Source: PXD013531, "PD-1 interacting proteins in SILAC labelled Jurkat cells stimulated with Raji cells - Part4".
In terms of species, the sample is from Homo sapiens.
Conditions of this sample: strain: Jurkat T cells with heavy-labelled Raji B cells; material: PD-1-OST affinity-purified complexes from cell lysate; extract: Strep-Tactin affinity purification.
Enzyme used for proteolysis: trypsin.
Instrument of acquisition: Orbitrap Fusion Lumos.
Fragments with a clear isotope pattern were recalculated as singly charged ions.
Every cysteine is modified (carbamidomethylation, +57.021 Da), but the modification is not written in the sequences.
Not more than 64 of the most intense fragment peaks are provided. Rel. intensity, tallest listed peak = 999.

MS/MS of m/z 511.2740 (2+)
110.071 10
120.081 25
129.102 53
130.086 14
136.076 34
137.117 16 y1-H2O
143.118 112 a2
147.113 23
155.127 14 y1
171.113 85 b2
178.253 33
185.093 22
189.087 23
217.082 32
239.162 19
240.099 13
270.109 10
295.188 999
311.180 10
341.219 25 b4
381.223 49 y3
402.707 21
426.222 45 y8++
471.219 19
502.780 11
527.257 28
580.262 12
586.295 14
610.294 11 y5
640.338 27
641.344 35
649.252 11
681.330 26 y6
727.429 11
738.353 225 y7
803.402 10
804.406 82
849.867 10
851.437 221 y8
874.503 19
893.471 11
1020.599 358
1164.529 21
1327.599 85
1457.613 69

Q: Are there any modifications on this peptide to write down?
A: Modified: yes (a heavy SILAC label on K10).

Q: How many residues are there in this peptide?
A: The peptide is 10 residues long.

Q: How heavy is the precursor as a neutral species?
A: 1020.533 Da, where the mass equals 2 times (m/z − 1.00728).

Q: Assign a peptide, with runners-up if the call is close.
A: AVLGANDPEK(+8) (almost certain)